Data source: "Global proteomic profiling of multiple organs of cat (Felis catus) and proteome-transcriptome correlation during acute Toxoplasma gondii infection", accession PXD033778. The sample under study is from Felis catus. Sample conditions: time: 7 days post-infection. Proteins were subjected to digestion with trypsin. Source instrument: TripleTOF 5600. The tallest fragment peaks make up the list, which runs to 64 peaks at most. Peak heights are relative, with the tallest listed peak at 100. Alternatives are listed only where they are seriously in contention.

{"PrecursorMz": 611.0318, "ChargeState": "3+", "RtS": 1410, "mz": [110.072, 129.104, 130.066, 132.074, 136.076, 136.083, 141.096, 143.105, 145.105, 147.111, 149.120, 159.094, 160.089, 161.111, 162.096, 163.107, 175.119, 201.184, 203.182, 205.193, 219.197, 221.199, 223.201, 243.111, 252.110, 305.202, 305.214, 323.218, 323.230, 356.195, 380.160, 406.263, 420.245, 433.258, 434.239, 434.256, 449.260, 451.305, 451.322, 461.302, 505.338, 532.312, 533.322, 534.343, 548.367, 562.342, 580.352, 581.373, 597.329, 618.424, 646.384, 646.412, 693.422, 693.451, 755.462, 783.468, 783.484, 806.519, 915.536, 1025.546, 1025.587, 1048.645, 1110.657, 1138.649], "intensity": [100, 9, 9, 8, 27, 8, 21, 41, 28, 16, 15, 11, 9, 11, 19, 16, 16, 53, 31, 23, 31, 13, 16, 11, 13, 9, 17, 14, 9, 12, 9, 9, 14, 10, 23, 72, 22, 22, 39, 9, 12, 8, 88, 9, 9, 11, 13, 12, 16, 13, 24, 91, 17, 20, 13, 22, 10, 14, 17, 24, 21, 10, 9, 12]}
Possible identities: {"[iTRAQ8plex]-EVIHNQLLEK[iTRAQ8plex]": 0.99}
Elemental formula: C68[13C]14H139N21[15N]2O23; Calculated mass: 1830.0825 Da; Error: -4.8 ppm; Matched intensity: 47%; Backbone bonds with an ion: 9 of 9; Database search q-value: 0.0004; Neutral mass: 1830.074 Da; Residues whose order the peaks leave open: none
Peaks accounted for:
451.322: y1
580.352: y2
693.451: y3
806.519: y4
1048.645: y6
434.256: b1
533.322: b2
646.412: b3
783.468: b4
449.260: b5(2+)
1025.587: b6
1138.649: b7
562.342: y2-H2O
406.263: a1
505.338: a2
618.424: a3
1110.657: a7
243.111: internal-NQ
252.110: internal-HN
356.195: internal-NQL
110.072: immonium H
305.214: cleaved tag